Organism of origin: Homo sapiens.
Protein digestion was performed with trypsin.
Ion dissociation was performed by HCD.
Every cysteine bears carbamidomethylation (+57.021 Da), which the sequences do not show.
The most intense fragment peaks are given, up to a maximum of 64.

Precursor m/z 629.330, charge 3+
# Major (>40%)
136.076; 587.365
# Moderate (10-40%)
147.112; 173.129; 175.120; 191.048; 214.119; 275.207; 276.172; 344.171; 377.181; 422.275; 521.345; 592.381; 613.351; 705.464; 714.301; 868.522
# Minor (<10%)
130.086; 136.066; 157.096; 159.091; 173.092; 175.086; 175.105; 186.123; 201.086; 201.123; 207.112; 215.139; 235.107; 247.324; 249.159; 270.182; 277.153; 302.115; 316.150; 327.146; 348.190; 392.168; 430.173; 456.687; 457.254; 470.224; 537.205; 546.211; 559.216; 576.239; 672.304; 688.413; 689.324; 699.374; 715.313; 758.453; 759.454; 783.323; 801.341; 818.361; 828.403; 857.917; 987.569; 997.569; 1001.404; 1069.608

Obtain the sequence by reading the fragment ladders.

From precursor m/z 629.330 and charge 3+, the neutral mass comes to 1884.968 Da.

Reading from the C-terminal end, the y series starts at water plus a proton (19.018):
y1 147.112: +128.094 = K
y2 275.207: +128.095 = K
y3 422.275: +147.068 = F
y4 521.345: +99.070 = V
y5 592.381: +71.036 = A
y6 705.464: +113.083 = L/I
y7 868.522: +163.058 = Y
y8 997.569: +129.047 = E
What remains between the final y ion and the whole peptide (MH+)? 888.41 = residues left unassigned

Series: b; read from: N-terminus; start: a proton (1.007):
b1 191.048: +190.041 = M(+15.99) with the terminal +43.01
b? 576.239: +385.191 = residues left unassigned
b? 689.324: +113.085 = L/I
b? 818.361: +129.037 = E

Joining the ladders at b 818.361 and y 997.569: 71.05 = A

Combined: [Carbamyl]-M[Oxidation]<385.191>LEAEYLAVFKK. These steps give only the mass of each gap. Leu and Ile weigh the same, so both are written L.

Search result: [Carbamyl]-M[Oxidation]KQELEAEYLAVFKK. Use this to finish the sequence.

385.191 = KQE (calculated 385.196)
Total: 1884.966 Da calculated, 1884.968 Da from the precursor.

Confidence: 0.99
Peak annotations:
| m/z | ion |
|---|---|
| 147.112 | y1 |
| 275.207 | y2 |
| 422.275 | y3 |
| 521.345 | y4 |
| 592.381 | y5 |
| 705.464 | y6 |
| 868.522 | y7 |
| 997.569 | y8 |
| 191.048 | b1 |
| 576.239 | b4 |
| 689.324 | b5 |
| 818.361 | b6 |
| 130.086 | y1-NH3 |
| 302.115 | b2-NH3 |
| 430.173 | b3-NH3 |
| 559.216 | b4-NH3 |
| 672.304 | b5-NH3 |
| 801.341 | b6-NH3 |
| 173.092 | internal-EA-CO |
| 201.086 | internal-EA |
| 249.159 | internal-YL-CO |
| 276.172 | internal-FK |
| 277.153 | internal-YL |
| 348.190 | internal-YLA |
| 136.076 | immonium Y |